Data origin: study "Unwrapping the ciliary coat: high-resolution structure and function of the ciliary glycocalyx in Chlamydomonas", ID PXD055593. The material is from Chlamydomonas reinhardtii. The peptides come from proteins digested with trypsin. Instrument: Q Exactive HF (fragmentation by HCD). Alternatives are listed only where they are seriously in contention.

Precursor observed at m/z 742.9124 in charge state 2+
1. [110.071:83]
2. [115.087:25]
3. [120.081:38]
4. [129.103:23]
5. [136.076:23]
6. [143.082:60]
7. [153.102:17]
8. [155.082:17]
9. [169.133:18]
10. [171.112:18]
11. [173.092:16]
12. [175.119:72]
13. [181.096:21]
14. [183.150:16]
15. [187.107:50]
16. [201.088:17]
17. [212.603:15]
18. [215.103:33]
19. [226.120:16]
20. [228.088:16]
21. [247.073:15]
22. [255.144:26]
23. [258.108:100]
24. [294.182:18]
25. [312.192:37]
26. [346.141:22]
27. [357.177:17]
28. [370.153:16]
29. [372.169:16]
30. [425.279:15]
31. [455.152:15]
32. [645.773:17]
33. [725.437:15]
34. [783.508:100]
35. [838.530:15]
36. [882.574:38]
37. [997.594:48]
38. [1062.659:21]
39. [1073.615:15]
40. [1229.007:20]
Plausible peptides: {"AADVMDVPTLIIAR": 0.99}
Calculated mass: 1483.8069 Da
Precursor mass error: +2.3 ppm
Matched intensity: 45%
Source protein: isocitrate lyase (CHLRE_06g282800v5, A8J244)
Protein's organism: Chlamydomonas reinhardtii
Measured neutral mass: 1483.810 Da
Residues whose order the peaks leave open: P8-A13
Matched peaks: {"y7": 783.51, "b3": 258.11, "y1": 175.12, "b2": 143.08, "y9": 997.59, "y8": 882.57, "int(PTL)": 312.19, "a2": 115.09, "int(DVM)": 346.14, "int(PTL-H2O)": 294.18, "b4": 357.18}